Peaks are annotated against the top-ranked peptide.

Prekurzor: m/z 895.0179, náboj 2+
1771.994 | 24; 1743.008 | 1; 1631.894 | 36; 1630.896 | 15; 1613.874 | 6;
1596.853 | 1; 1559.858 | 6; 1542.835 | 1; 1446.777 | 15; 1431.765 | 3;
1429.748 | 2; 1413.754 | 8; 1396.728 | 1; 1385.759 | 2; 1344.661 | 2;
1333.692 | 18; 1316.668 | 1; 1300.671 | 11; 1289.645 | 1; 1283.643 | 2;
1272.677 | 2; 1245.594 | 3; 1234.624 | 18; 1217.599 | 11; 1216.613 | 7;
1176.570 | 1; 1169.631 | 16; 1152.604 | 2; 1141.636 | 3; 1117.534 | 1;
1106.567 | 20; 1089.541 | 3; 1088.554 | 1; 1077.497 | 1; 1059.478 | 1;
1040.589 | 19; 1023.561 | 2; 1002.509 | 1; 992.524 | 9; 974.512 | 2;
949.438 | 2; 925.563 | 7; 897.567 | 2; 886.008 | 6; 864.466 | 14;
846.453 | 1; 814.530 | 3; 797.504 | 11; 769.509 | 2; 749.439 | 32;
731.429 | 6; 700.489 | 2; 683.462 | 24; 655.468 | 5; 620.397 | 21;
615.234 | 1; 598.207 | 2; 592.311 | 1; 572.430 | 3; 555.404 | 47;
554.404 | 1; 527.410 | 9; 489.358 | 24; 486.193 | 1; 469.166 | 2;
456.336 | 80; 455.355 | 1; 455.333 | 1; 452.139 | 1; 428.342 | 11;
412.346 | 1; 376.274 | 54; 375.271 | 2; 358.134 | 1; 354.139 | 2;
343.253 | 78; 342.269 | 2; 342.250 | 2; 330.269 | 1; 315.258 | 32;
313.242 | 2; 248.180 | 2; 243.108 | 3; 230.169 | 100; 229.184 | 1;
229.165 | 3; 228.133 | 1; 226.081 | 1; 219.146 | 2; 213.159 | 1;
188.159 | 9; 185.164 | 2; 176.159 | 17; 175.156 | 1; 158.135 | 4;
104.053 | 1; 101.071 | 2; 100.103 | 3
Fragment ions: imm(Q) (101.071), imm(M) (104.053), int(LV-CO) (185.164), int(LV) (213.159), int(VQ) (228.133), intact tag (230.169), int(QN) (243.108), a1 (315.258), b1 (343.253), int(NQD) (358.134), y1 (376.274), a2 (428.342), b2 (456.336), int(QNQD) (486.193), y2 (489.358), a3 (527.410), b3 (555.404), y3 (620.397), a4 (655.468), b4 (683.462), y4-H2O (731.429), y4 (749.439), a5 (769.509), b5 (797.504), y5-H2O (846.453), y5 (864.466), parent-H2O(2+) (886.008), a6 (897.567), b6 (925.563), y6-H2O (974.512), y6 (992.524), b7-NH3 (1023.561), b7 (1040.589), y7-H2O (1088.554), y7-NH3 (1089.541), y7 (1106.567), a8 (1141.636), b8-NH3 (1152.604), b8 (1169.631), y8-H2O (1216.613), y8-NH3 (1217.599), y8 (1234.624), a9 (1272.677), b9-NH3 (1283.643), b9 (1300.671), y9-NH3 (1316.668), y9 (1333.692), a10 (1385.759), b10-NH3 (1396.728), b10 (1413.754), y10-NH3 (1429.748), y10 (1446.777)
ID: (tmt)-LLVQNQDEMLK(tmt) 99%
PTMs: a TMT 6/10/11-plex tag on the N-terminus and a TMT 6/10/11-plex tag on K11; Elemental formula: C73[13C]8H139N17[15N]2O23S; Calculated monoisotopic mass: 1788.0221 Da; Precursor mass error: -0.5 ppm; Explained intensity: 81%; Bond coverage: 10 of 10; Observed mass: 1788.021 Da; Order not shown by the fragments: none

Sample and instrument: The sample material stems from Nematostella vectensis. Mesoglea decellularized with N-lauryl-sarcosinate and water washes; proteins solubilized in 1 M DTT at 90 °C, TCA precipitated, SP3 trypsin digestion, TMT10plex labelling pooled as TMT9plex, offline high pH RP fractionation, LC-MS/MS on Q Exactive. Sample details: material: decellularized mesoglea (extracellular matrix). enzyme=trypsin. Instrument = Q Exactive.